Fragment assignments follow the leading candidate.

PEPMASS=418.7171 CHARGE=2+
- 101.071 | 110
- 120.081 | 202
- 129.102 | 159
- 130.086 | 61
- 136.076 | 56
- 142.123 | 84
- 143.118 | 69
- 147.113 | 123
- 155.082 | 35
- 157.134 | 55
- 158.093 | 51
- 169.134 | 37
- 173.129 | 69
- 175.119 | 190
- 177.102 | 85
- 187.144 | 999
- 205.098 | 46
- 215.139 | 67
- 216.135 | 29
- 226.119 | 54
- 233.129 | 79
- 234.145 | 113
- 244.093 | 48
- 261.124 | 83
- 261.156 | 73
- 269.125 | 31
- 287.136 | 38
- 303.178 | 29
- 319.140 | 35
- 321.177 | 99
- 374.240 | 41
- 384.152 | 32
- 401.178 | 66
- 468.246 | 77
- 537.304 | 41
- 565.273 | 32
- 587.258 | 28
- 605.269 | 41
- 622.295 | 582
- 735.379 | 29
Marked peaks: imm F = 120.081, y1-17 = 158.093, y1 = 175.119, int(GF-28) = 177.102, a2 = 187.144, int(GF) = 205.098, b2 = 215.139, int(NE) = 244.093, y2-17 = 287.136, int(GFN) = 319.140, y3-17 = 401.178, y4 = 565.273, y5-17 = 605.269, y5 = 622.295, y6 = 735.379
Assignment: TIGFNER (0.98)
PTMs: none; Formula: C36H57N11O12; Calculated mass: 835.4188 Da; Mass error: +1.0 ppm; Explained intensity: 60%; Bonds covered: 4 of 6; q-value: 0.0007; Organism: Fusobacterium nucleatum; Neutral mass: 835.420 Da; Order taken from the database: F4-E6

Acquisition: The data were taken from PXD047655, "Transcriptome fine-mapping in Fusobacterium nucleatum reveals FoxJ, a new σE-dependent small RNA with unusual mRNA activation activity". Biological source: Fusobacterium nucleatum subsp. nucleatum ATCC 23726. Sample details: strain: ATCC 23726; material: cells; genome: NZ_CP028109.1. Digestion: trypsin. Recorded with HCD fragmentation (instrument: Orbitrap Fusion).